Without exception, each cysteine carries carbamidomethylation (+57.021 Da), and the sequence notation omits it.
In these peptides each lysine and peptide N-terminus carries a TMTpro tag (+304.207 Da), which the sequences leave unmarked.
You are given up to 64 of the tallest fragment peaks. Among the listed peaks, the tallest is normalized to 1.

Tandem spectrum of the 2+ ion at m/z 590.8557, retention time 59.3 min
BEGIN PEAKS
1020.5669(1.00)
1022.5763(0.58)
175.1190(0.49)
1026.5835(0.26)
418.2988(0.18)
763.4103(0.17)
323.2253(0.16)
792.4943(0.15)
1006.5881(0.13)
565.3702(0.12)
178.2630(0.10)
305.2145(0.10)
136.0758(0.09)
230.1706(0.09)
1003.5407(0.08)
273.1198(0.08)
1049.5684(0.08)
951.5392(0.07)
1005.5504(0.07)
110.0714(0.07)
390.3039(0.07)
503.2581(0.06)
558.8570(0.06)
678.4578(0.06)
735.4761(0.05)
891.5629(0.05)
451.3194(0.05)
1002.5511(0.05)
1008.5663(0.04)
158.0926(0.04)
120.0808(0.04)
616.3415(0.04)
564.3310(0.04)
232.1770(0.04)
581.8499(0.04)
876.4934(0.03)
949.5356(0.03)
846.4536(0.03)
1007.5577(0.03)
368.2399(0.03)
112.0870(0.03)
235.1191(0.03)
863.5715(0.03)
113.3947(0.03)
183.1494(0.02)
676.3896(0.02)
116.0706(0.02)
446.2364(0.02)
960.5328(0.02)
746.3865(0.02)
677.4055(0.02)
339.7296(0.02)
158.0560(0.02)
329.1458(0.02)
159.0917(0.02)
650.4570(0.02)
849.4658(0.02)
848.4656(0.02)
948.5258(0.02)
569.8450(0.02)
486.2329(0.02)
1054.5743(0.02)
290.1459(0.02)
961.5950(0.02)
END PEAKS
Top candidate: IFLGGVDR, 0.99
Chemical formula: C48[13C]7H90N12[15N]2O14; Calculated monoisotopic mass: 1179.6936 Da; Backbone bonds with an ion: 7 of 7; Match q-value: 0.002; Protein match: ADP/ATP translocase 1 (Slc25a4, P48962); Organism: Mus musculus; Neutral mass: 1179.697 Da; Order not fixed by the main ion series: none
Peak identities: y1 at 175.1190, y2 at 290.1459, y4 at 446.2364, y5 at 503.2581, y6 at 616.3415, y7 at 763.4103, b1 at 418.2988, b2 at 565.3702, b3 at 678.4578, b4 at 735.4761, b5 at 792.4943, b6 at 891.5629, b7 at 1006.5881, y1-17 at 158.0926, y2-17 at 273.1198, y5-17 at 486.2329, y7-17 at 746.3865, a1 at 390.3039, a3 at 650.4570, a6 at 863.5715, precursor-18(2+) at 581.8499, internal GGVD at 329.1458, immonium R-17 at 112.0870, immonium F at 120.0808, tag ion at 305.2145

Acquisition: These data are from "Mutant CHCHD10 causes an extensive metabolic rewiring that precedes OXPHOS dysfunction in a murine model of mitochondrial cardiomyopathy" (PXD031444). Source organism: Mus musculus. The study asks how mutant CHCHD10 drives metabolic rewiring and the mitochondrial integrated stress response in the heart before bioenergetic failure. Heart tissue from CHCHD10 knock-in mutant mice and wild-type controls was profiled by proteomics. Recorded for this sample: material: heart. Proteolysis: trypsin. Setup: Orbitrap Fusion Lumos, HCD.